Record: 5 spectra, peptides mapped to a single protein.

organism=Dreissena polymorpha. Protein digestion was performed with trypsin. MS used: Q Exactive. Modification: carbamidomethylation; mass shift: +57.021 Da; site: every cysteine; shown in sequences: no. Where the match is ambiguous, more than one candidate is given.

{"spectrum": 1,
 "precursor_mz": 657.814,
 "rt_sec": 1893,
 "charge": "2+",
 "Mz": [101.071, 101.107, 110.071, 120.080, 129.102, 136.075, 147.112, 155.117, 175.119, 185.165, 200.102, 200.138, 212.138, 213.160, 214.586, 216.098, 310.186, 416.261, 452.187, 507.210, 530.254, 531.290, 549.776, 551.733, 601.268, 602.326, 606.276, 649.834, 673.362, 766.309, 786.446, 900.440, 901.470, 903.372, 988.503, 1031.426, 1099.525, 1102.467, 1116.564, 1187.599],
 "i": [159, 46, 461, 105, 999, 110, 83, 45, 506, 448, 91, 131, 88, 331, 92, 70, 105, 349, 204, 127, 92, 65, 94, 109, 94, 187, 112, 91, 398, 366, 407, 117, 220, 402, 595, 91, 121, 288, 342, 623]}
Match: LVAQHCNMWR
Certainty: secure, 99%
Peak assignments:
101.071 imm Q
110.071 imm H
175.119 y1
185.165 a2
213.160 b2
452.187 y6++
551.733 y8++
601.268 y9++
606.276 y4
766.309 y5
903.372 y6
1031.426 y7
1102.467 y8
Probable second peptide in the scan: KAQSDLAADLQR, 2+, precursor 658.35. Ions: b2 200.138, y3 416.261, b5 530.254, y4 531.290, y5 602.326, y6 673.362, y7 786.446, b9 900.440, y8 901.470, y9 988.503, y10 1116.564, y11 1187.599

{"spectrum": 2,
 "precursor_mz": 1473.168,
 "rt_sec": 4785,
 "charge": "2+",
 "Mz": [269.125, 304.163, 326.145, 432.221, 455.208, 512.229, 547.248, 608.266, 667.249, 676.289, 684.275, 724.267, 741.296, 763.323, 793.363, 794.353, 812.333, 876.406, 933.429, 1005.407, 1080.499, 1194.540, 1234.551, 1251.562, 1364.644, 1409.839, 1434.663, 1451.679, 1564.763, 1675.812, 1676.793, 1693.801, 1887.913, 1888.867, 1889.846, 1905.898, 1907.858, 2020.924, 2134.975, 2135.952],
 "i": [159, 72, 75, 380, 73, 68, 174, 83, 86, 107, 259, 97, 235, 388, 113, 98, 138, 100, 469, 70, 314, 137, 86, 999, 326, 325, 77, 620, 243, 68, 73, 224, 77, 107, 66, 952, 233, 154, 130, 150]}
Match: EVAGPGNWNDPDELSIGNFGLSEDQER
Certainty: secure, 99%
Peak assignments:
269.125 int. PGN
304.163 y2
326.145 int. GPGN
432.221 y3
547.248 y4
608.266 b7-NH3
676.289 y5
684.275 int. PGNWND
763.323 y6
793.363 b8-H2O
794.353 b8-NH3
876.406 y7
933.429 y8
1080.499 y9
1194.540 y10
1251.562 y11
1364.644 y12
1434.663 y13-NH3
1451.679 y13
1564.763 y14
1676.793 y15-NH3
1693.801 y15
1888.867 y17-NH3
1905.898 y17
2020.924 y18

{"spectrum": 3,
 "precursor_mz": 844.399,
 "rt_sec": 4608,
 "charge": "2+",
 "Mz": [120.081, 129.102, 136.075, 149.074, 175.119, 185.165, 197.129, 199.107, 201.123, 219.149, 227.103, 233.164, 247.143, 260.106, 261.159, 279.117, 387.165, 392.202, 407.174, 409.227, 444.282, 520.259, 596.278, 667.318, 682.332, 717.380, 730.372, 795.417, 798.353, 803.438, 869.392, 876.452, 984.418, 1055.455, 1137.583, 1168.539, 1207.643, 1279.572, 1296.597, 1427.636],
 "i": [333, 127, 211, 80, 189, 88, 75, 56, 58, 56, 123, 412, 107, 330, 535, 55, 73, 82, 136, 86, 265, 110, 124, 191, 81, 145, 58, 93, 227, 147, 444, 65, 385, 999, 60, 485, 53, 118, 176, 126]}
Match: LFMQIADAMASNGYR
Certainty: secure, 99%
Peak assignments:
120.081 imm F
136.075 imm Y
175.119 y1
233.164 a2
260.106 int. MQ
261.159 b2
279.117 int. FM
392.202 b3
407.174 int. FMQ
520.259 b4
596.278 y5
667.318 y6
798.353 y7
869.392 y8
984.418 y9
1055.455 y10
1168.539 y11
1279.572 y12-NH3
1296.597 y12
1427.636 y13

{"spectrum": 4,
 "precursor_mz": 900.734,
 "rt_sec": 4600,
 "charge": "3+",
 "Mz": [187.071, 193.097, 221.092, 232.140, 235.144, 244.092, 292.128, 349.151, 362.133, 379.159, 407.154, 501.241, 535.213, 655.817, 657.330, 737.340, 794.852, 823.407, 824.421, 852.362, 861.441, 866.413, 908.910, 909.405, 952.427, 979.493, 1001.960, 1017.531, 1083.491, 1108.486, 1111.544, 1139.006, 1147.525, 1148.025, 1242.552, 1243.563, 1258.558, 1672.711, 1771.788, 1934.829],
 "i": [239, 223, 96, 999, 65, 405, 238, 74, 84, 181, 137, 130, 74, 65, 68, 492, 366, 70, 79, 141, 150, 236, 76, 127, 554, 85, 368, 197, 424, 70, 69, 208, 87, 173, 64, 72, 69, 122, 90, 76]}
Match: DAGYQYVSIDDCWMLPERGPDGR
Certainty: secure, 99%
Peak assignments:
187.071 b2
193.097 int. GY-CO
221.092 int. GY
232.140 y2
244.092 b3
292.128 int. YQ
349.151 int. GYQ
379.159 a4
407.154 b4
501.241 y5
535.213 b5
737.340 y12++
794.852 y13++
852.362 y14++
866.413 y8-NH3
908.910 y15++
909.405 y15++ iso1
952.427 y16++
979.493 y9-NH3
1001.960 y17++
1083.491 y18++
1139.006 y19-NH3++
1147.525 y19++
1148.025 y19++ iso1

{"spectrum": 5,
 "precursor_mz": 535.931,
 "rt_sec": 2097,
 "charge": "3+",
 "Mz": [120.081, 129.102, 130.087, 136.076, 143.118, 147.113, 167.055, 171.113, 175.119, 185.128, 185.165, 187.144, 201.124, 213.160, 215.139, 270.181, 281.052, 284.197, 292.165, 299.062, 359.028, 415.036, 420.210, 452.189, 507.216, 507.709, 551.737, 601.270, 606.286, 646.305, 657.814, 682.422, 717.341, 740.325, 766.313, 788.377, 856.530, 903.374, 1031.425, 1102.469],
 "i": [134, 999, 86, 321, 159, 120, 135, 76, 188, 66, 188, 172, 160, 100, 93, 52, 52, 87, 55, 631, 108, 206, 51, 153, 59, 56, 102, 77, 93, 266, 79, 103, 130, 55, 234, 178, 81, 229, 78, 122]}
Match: YKLVAQHCNMWR
Certainty: secure, 99%
Peak assignments:
136.076 imm Y
175.119 y1
284.197 int. LVA
292.165 b2
452.189 y6++
507.709 y7-NH3++
551.737 y8++
601.270 y9++
606.286 y4
657.814 y10++
766.313 y5
903.374 y6
1031.425 y7
1102.469 y8

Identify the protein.
Alpha-galactosidase (DPMN_107322, A0A9D4K6V2).

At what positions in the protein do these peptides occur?
LFMQIADAMASNGYR (65-79), DAGYQYVSIDDCWMLPERGPDGR (80-102), YKLVAQHCNMWR (215-226), LVAQHCNMWR (217-226), EVAGPGNWNDPDELSIGNFGLSEDQER (254-280).

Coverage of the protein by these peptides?
A total of 77 of 419 residues (18%).